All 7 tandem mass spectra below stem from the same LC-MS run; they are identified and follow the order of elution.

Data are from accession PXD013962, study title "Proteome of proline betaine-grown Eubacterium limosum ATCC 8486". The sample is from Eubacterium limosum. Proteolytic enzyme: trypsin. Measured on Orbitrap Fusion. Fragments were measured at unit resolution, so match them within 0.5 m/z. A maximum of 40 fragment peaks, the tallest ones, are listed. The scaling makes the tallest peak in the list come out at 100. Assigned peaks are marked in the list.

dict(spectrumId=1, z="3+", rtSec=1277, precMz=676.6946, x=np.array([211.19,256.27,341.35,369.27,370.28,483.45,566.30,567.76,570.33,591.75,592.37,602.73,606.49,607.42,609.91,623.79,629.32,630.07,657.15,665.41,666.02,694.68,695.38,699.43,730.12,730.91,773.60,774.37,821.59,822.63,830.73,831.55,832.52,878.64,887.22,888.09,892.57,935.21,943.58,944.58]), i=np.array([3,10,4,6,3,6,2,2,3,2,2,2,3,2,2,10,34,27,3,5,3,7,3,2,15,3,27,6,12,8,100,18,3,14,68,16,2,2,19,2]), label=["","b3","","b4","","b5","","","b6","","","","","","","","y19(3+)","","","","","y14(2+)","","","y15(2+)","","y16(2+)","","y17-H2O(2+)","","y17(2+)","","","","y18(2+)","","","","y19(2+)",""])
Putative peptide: AAILNSANAAAANTTAKPETK
Confidence in the match: 0.90
Formula: C85H146N26O31 | Intensity explained: 66% | Bonds covered: 6 of 20 | Organism: Eubacterium limosum | Order taken from the database: N8-K21

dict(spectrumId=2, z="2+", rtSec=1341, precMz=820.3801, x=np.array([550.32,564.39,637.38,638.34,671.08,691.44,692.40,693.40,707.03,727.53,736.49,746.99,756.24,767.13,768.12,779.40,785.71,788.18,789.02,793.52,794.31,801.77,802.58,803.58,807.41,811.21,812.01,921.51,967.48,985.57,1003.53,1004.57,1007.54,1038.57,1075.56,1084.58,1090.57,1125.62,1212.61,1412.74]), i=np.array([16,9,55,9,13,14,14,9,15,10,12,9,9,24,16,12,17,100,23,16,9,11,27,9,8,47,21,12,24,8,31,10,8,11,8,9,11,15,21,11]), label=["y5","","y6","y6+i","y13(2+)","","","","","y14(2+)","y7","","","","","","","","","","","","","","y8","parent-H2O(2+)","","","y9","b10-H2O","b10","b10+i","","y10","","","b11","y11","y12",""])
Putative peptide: DALQSSAC[+57.0215]AVSSQTSK
Confidence in the match: 0.99
Formula: C64H110N20O28S | Intensity explained: 42% | Bonds covered: 10 of 15 | Organism: Eubacterium limosum | Order taken from the database: D1-A2, S12-K16

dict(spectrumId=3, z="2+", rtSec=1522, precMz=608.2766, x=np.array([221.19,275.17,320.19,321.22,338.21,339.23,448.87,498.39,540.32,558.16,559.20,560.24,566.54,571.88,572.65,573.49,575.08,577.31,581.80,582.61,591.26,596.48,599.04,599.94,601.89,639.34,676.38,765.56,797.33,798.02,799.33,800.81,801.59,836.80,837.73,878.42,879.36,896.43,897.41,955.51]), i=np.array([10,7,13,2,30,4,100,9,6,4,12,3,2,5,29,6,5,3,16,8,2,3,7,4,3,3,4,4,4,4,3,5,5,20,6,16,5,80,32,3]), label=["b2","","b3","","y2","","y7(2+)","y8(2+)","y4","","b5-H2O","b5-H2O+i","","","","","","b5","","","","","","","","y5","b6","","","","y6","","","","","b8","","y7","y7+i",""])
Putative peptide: YGVPC[+57.0215]VSDYR
Confidence in the match: 0.99
Formula: C53H78N14O17S | Intensity explained: 67% | Bonds covered: 6 of 9 | Order taken from the database: Y1-G2, S7-D8, Y9-R10

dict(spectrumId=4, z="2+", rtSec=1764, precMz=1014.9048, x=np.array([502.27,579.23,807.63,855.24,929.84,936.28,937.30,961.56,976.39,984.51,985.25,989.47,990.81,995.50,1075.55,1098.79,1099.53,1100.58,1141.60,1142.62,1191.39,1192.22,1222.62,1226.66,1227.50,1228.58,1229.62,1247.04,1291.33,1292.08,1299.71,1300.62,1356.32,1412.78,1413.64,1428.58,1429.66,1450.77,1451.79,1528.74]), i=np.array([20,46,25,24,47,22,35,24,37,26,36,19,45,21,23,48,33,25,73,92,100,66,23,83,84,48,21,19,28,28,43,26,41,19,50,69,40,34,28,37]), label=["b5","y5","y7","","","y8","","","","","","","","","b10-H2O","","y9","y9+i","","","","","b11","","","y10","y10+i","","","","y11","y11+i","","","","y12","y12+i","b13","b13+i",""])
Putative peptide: GDDDVVEAEYEEVSDDDK
Confidence in the match: 0.90
Formula: C82H121N19O41 | Intensity explained: 33% | Bonds covered: 8 of 17 | Organism: Eubacterium limosum | Order taken from the database: G1-V5, E12-V13, S14-K18

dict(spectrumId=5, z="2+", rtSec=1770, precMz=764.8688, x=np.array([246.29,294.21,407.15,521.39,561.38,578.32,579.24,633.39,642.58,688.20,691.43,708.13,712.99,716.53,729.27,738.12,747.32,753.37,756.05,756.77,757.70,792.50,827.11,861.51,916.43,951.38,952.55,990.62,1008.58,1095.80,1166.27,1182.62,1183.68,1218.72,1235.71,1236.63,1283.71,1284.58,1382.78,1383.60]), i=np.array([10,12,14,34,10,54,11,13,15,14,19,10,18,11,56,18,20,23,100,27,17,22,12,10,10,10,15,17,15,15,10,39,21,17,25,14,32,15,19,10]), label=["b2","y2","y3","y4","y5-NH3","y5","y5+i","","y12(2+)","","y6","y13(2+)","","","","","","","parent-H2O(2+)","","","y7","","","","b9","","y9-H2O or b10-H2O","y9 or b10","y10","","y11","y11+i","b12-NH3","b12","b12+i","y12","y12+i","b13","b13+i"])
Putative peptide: NMTSSSETIGNIFK
Confidence in the match: 0.99
Formula: C64H105N17O24S | Intensity explained: 67% | Bonds covered: 11 of 13 | Order taken from the database: S5-E7

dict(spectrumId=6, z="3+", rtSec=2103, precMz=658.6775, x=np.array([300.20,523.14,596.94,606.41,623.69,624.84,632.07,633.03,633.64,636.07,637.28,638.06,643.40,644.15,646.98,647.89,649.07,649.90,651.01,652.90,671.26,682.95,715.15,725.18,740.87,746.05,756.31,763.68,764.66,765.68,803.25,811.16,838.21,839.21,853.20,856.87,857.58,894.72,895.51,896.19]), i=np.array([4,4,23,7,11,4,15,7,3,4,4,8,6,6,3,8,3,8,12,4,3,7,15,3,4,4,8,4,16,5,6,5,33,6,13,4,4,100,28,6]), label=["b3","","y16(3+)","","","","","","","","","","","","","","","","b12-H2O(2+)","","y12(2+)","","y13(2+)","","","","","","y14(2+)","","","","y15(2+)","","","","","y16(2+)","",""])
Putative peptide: SVLFVSELDNTLLHSDGK
Confidence in the match: 0.90
Formula: C87H140N22O30 | Intensity explained: 49% | Bonds covered: 5 of 17 | Order taken from the database: S1-V2, E7-K18

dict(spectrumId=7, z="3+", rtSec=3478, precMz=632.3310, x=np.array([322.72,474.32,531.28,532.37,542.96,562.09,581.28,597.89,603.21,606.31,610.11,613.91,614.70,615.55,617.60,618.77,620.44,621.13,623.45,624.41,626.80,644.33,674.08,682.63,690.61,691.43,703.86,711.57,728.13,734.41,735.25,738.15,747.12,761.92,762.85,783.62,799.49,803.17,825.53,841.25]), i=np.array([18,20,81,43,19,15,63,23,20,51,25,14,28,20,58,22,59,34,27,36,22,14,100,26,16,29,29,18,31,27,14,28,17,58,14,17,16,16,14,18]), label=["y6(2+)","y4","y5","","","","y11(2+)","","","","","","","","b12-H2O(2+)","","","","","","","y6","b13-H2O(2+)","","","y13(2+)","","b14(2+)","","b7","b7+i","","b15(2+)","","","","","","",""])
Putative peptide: AETIVGYSVETTIGALDR
Confidence in the match: 0.90
Formula: C82H135N21O30 | Intensity explained: 38% | Bonds covered: 6 of 17 | Order taken from the database: A1-V5, G6-Y7, S8-T12, L16-R18